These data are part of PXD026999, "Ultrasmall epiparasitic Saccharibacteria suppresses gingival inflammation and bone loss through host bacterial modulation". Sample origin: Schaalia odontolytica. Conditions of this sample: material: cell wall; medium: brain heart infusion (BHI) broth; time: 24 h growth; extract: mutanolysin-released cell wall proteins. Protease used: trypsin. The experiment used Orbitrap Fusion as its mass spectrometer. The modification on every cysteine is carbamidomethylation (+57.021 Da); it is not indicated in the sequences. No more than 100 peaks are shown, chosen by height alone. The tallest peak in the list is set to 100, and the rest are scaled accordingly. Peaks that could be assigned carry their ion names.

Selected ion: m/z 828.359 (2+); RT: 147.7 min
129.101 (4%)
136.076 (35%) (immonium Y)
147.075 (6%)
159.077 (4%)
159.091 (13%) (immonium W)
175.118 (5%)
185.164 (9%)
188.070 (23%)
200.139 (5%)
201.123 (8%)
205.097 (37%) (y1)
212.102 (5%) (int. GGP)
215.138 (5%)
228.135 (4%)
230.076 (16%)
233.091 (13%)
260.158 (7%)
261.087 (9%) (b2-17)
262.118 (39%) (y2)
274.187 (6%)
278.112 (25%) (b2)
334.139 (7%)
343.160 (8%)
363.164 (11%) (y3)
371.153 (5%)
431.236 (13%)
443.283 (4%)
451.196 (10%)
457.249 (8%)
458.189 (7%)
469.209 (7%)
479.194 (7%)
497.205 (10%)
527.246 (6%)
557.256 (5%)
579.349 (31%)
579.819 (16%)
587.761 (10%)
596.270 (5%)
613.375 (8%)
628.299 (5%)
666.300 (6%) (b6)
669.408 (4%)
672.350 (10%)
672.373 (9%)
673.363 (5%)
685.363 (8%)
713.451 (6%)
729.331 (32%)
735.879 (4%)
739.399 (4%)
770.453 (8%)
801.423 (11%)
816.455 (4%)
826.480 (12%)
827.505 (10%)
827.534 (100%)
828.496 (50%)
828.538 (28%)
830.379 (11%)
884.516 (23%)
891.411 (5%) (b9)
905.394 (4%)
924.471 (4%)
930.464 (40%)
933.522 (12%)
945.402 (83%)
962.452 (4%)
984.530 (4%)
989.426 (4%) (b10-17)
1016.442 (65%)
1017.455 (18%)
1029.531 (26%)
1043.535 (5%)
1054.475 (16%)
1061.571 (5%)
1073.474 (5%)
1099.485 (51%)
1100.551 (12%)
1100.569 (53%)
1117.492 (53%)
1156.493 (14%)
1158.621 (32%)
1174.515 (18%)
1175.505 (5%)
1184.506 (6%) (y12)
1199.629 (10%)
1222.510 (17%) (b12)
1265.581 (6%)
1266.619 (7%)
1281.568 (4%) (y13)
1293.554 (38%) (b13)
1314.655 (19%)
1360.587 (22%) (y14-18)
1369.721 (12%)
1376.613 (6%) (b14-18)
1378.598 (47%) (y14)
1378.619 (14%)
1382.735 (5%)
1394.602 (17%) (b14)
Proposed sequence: YNPPHGGPADTDATGW, probability 99%
Elemental formula: C73H98N20O25
Bond coverage: 9 of 15
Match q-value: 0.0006